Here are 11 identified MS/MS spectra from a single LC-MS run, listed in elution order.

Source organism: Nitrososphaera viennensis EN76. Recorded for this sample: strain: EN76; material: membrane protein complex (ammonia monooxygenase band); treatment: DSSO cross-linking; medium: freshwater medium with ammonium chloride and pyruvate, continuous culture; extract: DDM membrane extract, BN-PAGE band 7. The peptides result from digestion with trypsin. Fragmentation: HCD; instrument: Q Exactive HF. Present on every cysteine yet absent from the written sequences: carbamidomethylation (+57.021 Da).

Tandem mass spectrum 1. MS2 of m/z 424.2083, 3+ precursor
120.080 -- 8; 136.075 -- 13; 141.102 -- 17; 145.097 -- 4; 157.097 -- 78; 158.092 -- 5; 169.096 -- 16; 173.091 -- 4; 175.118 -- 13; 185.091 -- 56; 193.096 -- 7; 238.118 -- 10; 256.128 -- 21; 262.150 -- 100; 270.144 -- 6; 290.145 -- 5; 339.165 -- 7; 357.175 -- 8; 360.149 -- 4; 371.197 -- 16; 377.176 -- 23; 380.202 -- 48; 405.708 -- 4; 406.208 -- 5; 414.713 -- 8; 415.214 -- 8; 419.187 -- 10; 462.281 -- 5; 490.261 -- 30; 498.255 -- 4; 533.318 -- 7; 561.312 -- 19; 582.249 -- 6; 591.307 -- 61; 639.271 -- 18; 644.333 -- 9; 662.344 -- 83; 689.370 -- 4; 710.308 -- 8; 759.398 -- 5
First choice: RVSFAAGYEDR
Certainty: 90%
Other candidates: none
Modified residues: none; Chemical formula: C55H83N17O18; Precursor error: -5.6 ppm; Explained intensity: 15%
Peak identities: b5 = 561.312, y5 = 639.271, y1 = 175.118, imm(Y) = 136.075, y3 = 419.187, y6 = 710.308, b2-NH3++ = 120.080, a5 = 533.318, y4 = 582.249, y2 = 290.145, y1-NH3 = 158.092, b7 = 689.370

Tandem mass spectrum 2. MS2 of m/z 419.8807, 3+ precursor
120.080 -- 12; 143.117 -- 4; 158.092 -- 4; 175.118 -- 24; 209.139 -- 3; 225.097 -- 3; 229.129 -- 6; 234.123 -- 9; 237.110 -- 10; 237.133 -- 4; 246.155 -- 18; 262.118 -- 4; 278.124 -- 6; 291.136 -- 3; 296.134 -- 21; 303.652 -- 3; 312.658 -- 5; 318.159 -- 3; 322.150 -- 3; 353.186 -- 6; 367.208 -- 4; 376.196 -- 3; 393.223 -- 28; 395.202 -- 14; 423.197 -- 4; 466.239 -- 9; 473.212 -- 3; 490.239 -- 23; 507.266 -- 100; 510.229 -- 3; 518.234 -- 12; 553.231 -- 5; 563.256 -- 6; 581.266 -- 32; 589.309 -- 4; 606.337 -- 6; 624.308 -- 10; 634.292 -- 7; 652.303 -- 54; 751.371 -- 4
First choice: ASHVADAVNFAR
Certainty: 99%
Other candidates: none
Modified residues: none; Chemical formula: C54H84N18O17; Precursor error: -4.7 ppm; Explained intensity: 88%
Peak identities: y4 = 507.266, b7 = 652.303, b6 = 581.266, y3 = 393.223, y1 = 175.118, y4-NH3 = 490.239, b3 = 296.134, y2 = 246.155, b4 = 395.202, imm(F) = 120.080, a7 = 624.308, int NF-CO = 234.123, b5 = 466.239, b7-H2O = 634.292, b3-H2O = 278.124, y2-NH3 = 229.129, y5 = 606.337, b6-H2O = 563.256, int NF = 262.118, int HVAD = 423.197, y1-NH3 = 158.092, b8 = 751.371, int HV = 237.133, a4 = 367.208, y5-NH3 = 589.309, int SH = 225.097, b6++ = 291.136, int HV-CO = 209.139

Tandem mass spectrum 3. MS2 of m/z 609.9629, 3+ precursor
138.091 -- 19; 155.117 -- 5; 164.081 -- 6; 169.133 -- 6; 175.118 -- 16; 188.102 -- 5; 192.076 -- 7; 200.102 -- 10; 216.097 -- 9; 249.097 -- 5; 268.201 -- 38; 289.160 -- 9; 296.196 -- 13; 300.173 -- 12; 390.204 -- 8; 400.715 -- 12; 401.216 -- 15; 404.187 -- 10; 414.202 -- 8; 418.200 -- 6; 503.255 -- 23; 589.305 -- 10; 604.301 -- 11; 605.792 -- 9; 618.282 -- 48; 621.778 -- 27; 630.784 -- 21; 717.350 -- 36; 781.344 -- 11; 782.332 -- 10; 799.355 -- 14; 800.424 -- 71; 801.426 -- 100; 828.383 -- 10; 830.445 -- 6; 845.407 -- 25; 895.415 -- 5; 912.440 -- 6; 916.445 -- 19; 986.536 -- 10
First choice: NTGPQATEIAQVDVNDR
Certainty: 99%
Other candidates: none
Modified residues: none; Chemical formula: C74H122N24O30; Precursor error: -4.9 ppm; Explained intensity: 37%
Peak identities: y5 = 618.282, y6 = 717.350, y7 = 845.407, y4 = 503.255, y8 = 916.445, y1 = 175.118, b8 = 799.355, b8-H2O = 781.344, y7-NH3 = 828.383, y3 = 404.187, b8-NH3 = 782.332, b2 = 216.097, y7-H2O++ = 414.202, b9 = 912.440, b9-NH3 = 895.415, a2 = 188.102

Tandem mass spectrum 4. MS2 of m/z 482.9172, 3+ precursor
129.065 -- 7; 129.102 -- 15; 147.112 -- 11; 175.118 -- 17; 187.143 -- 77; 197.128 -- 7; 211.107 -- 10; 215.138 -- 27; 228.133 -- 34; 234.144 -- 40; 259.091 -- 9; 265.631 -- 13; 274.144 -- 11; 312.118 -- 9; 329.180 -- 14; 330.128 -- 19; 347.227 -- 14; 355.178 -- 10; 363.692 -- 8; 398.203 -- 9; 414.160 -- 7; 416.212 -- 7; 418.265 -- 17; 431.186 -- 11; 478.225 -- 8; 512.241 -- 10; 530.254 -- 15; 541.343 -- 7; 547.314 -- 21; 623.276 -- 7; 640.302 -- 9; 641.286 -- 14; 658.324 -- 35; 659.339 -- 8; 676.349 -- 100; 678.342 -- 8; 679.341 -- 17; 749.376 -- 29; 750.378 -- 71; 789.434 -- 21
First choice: VQTSNQIEEALSK
Certainty: 99%
Other candidates: none
Modified residues: none; Chemical formula: C60H103N17O24; Precursor error: -4.4 ppm; Explained intensity: 50%
Peak identities: y6 = 676.349, y2 = 234.144, b2 = 228.133, y7 = 789.434, int EEA = 330.128, y4 = 418.265, y1-H2O = 129.102, b5 = 530.254, b3 = 329.180, b6-NH3 = 641.286, y3 = 347.227, y1 = 147.112, int QTSN = 431.186, b2-NH3 = 211.107, b5-H2O = 512.241, int EEA-H2O = 312.118, b4-H2O = 398.203, int EE = 259.091, b6-H2O = 640.302, b4 = 416.212

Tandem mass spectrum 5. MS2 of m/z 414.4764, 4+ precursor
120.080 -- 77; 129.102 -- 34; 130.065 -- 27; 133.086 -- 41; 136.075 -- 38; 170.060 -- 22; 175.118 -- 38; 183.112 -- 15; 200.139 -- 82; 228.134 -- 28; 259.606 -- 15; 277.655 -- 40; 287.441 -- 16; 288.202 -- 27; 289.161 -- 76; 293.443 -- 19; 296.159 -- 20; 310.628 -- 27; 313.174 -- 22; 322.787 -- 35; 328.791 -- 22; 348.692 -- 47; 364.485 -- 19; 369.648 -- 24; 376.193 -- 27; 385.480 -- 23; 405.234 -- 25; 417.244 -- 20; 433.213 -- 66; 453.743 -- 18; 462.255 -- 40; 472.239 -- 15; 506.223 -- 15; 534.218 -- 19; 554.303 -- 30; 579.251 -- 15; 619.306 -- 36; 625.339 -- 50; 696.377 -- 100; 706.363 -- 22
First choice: IKDDFINIAAHELR
Certainty: 99%
Other candidates: none
Modified residues: none; Chemical formula: C74H119N21O22; Precursor error: -4.4 ppm; Explained intensity: 53%
Peak identities: y6 = 696.377, int IN-CO = 200.139, imm(F) = 120.080, y5 = 625.339, y6++ = 348.692, y4++ = 277.655, y8++ = 462.255, y1 = 175.118, b5 = 619.306, y4 = 554.303, int IN = 228.134, y2 = 288.202, y7++ = 405.234, y5++ = 313.174, y3 = 417.244, y8-NH3++ = 453.743, b4 = 472.239, int KDDF = 506.223

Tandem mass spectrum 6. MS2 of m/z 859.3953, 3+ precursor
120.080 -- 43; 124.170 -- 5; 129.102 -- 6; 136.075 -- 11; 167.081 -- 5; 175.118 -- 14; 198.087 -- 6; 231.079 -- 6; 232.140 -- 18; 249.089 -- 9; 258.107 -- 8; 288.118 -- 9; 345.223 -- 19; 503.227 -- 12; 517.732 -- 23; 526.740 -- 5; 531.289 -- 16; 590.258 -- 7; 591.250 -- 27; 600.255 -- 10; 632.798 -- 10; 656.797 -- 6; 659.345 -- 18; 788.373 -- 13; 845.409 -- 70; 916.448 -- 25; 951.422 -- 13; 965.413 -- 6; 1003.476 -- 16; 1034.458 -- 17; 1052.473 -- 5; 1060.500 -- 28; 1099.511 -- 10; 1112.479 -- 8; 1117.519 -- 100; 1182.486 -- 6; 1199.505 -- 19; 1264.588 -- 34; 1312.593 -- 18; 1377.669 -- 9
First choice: IGNAM[+15.9949]SPTYTM[+15.9949]LFGGSAGEQGELGR
Certainty: 99%
Other candidates: none
Modified residues: oxidation on M5 and oxidation on M11; Chemical formula: C108H170N30O39S2; Precursor error: -1.6 ppm; Explained intensity: 81%
Peak identities: y12 = 1117.519, y8 = 845.409, imm(F) = 120.080, y13 = 1264.588, y11 = 1060.500, y9 = 916.448, b11 = 1199.505, y3 = 345.223, y6 = 659.345, b12 = 1312.593, y2 = 232.140, b10-H2O = 1034.458, y5 = 531.289, y10 = 1003.476, y1 = 175.118, b9 = 951.422, b5 = 503.227, imm(Y) = 136.075, y13++ = 632.798, y12-H2O = 1099.511, y14 = 1377.669, int TM[+15.9949] = 249.089, int EQ = 258.107, b6 = 590.258, int TM[+15.9949]-H2O = 231.079, b11-NH3 = 1182.486, b10 = 1052.473

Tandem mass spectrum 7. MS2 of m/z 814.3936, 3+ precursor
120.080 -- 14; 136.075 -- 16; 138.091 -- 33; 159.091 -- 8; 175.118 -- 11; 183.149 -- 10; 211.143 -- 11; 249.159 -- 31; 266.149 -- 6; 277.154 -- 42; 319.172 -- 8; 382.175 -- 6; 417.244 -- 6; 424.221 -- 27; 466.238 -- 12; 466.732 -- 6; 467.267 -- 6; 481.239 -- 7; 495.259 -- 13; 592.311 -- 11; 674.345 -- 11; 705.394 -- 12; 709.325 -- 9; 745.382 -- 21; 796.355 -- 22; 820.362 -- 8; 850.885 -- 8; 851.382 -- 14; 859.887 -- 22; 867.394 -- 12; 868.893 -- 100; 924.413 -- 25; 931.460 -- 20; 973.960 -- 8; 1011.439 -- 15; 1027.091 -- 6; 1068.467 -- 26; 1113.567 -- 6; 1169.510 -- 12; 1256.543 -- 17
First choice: IYFAPLPPASQSTGSGASNEFSGR
Certainty: 99%
Other candidates: none
Modified residues: none; Chemical formula: C108H161N29O36; Precursor error: -2.8 ppm; Explained intensity: 78%
Peak identities: y18++ = 868.893, b2 = 277.154, a2 = 249.159, b3 = 424.221, y11 = 1068.467, y9 = 924.413, y18-H2O++ = 859.887, y7 = 796.355, y13 = 1256.543, imm(Y) = 136.075, y10 = 1011.439, imm(F) = 120.080, b4 = 495.259, y8 = 867.394, b6 = 705.394, y12 = 1169.510, y4 = 466.238, int PL = 211.143, b5 = 592.311, y1 = 175.118, int PL-CO = 183.149, y6 = 709.325, y20++ = 973.960, y3 = 319.172, y17++ = 820.362, int PPASQ = 481.239, int PPA = 266.149, int YFA = 382.175

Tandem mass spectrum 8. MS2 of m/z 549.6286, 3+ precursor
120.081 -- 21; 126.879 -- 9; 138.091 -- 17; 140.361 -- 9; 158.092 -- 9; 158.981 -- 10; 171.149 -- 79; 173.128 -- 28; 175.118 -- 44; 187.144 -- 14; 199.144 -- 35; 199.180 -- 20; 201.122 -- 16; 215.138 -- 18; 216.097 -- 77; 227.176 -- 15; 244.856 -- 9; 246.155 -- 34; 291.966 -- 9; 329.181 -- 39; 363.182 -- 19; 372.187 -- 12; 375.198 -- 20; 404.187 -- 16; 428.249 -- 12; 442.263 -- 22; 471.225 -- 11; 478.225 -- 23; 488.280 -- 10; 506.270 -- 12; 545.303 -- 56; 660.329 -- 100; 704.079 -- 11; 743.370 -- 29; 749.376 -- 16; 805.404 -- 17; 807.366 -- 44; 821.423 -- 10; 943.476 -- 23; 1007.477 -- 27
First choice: VVSQLLSLM[+15.9949]DGLEAR
Certainty: 99%
Other candidates: none
Modified residues: oxidation on M9; Chemical formula: C70H123N19O24S; Precursor error: -4.2 ppm; Explained intensity: 77%
Peak identities: y6 = 660.329, a2 = 171.149, int SQ = 216.097, y5 = 545.303, y7 = 807.366, y1 = 175.118, int SQL = 329.181, b2 = 199.144, y2 = 246.155, y7-CH4SO = 743.370, int LS-CO = 173.128, y9 = 1007.477, y9-CH4SO = 943.476, int SQLL = 442.263, y3 = 375.198, int LL-CO = 199.180, y7++ = 404.187, int LS = 201.122, int LL = 227.176, y7-CH4SO++ = 372.187, int VSQL = 428.249, y4 = 488.280, y1-NH3 = 158.092

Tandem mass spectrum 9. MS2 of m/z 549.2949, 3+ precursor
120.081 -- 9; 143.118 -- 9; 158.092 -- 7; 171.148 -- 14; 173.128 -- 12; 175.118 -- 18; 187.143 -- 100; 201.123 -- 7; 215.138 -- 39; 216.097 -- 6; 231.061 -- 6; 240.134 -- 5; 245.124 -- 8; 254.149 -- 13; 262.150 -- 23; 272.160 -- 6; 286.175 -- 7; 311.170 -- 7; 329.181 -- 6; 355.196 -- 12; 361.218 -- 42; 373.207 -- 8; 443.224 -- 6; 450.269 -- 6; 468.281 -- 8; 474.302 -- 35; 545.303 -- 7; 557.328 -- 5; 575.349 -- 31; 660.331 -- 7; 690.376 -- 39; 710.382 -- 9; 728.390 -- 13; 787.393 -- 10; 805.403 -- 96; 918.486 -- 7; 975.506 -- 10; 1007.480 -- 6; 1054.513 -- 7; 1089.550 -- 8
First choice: TLASIANGLDDTLVSR
Certainty: 99%
Other candidates: none
Modified residues: none; Chemical formula: C69H120N20O26; Precursor error: -3.3 ppm; Explained intensity: 86%
Peak identities: a2 = 187.143, y7 = 805.403, y3 = 361.218, y6 = 690.376, b2 = 215.138, y4 = 474.302, y5 = 575.349, y2 = 262.150, y1 = 175.118, b8 = 728.390, int LAS-H2O = 254.149, b4-H2O = 355.196, int SI-CO = 173.128, y7-H2O = 787.393, y9 = 975.506, b8-H2O = 710.382, b5-H2O = 468.281, y10 = 1089.550, b4 = 373.207, y2-NH3 = 245.124, b3 = 286.175, y1-NH3 = 158.092, int SI = 201.123, y8 = 918.486, int LAS = 272.160, int DD = 231.061, b6 = 557.328

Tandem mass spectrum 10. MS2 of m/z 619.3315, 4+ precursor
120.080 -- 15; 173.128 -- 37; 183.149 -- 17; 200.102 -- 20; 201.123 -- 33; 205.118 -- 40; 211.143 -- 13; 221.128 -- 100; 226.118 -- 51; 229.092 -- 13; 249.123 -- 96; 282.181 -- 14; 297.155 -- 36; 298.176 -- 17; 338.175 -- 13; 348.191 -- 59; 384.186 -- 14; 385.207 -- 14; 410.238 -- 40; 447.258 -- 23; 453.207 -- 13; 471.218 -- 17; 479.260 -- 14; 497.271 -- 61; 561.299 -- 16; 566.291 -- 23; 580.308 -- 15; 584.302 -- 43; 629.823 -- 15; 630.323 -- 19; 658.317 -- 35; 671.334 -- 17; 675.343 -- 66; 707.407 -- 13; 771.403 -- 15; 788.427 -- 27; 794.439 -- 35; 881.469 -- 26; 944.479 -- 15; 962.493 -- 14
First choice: TFVVNNISSPQALSPIAQSTITVS
Certainty: 90%
Other candidates: none
Modified residues: none; Chemical formula: C109H180N28O37; Precursor error: -3.8 ppm; Explained intensity: 77%
Peak identities: a2 = 221.128, b2 = 249.123, b6 = 675.343, int PQALS = 497.271, b3 = 348.191, int PQ = 226.118, int PQAL = 410.238, y2 = 205.118, int IS-CO = 173.128, int PQA = 297.155, b6-NH3 = 658.317, int IS = 201.123, b7 = 788.427, b4 = 447.258, int QA = 200.102, int LSP = 298.176, int PI-CO = 183.149, b5 = 561.299, b9-H2O = 944.479, imm(F) = 120.080, b7-NH3 = 771.403, int ISSP = 385.207, int PIA = 282.181, b9 = 962.493, int SPQA = 384.186, int NN = 229.092, int PI = 211.143

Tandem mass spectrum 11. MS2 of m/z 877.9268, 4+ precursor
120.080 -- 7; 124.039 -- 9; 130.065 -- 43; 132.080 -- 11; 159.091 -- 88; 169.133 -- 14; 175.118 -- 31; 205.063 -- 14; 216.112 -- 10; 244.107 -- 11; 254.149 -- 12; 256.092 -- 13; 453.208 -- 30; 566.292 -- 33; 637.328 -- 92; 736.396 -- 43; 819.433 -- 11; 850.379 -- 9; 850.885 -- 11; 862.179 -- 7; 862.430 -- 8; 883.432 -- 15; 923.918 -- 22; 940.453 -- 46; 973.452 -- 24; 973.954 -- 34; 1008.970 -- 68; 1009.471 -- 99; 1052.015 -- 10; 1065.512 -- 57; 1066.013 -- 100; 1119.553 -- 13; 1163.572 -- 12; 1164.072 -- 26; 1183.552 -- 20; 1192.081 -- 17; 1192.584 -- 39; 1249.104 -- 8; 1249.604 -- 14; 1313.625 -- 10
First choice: DSAFTPAHWWLYSHFVALPVGWGM[+15.9949]VAIYDR
Certainty: 90%
Other candidates: none
Modified residues: oxidation on M24; Chemical formula: C169H230N40O41S; Precursor error: -2.3 ppm; Explained intensity: 89%
Peak identities: b18++ 13C = 1066.013, b17++ 13C = 1009.471, y5 = 637.328, imm(W) = 159.091, b17++ = 1008.970, b18++ = 1065.512, y8 = 940.453, y6 = 736.396, b21++ 13C = 1192.584, b16++ 13C = 973.954, y4 = 566.292, y1 = 175.118, y3 = 453.208, b20++ 13C = 1164.072, b16++ = 973.452, b15++ = 923.918, y10 = 1183.552, b21++ = 1192.081, y7 = 883.432, int GM[+15.9949] = 205.063, b3-H2O = 256.092, y10-CH4SO = 1119.553, b20++ = 1163.572, int PVG = 254.149, y7-CH4SO = 819.433, b14++ 13C = 850.885, int GW = 244.107, int GW-CO = 216.112, b23++ = 1313.625, b14++ = 850.379, imm(F) = 120.080